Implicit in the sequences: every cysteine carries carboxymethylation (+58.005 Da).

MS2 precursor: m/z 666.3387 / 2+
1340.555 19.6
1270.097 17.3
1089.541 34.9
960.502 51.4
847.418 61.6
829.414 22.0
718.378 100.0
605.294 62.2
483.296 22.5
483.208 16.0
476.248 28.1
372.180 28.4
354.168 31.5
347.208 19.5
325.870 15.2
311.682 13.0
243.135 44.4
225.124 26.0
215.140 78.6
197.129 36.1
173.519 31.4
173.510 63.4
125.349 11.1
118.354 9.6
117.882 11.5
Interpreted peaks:
y3 347.208
y4 476.248
y5 605.294
y6 718.378
y7 847.418
y8 960.502
y9 1089.541
b2 243.135
b3 372.180
y7-H2O 829.414
b2-H2O 225.124
b3-H2O 354.168
a2 215.140
Candidates:
#1 ELELQ[+0.9840]LEEATR - firm, 99%
PTMs: deamidation on Q5
Chemical formula: C56H94N14O23
Monoisotopic mass: 1330.6616 Da
Precursor error: +0.9 ppm
Matched intensity: 69%
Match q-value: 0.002
Organism: Mytilus edulis
Neutral mass: 1330.663 Da
Residues whose order the peaks leave open: E1-L2, A9-R11

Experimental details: The sample was sourced from Mytilus edulis. Gel bands reduced with DTT, alkylated with iodoacetic acid, trypsin digested; nano-LC on Acclaim PepMap C18, 3 h 2-35% acetonitrile gradient; Orbitrap Fusion, MS1 120,000 resolution, HCD MS2 at top speed. Digestion protease: trypsin. The instrument used was Orbitrap Fusion.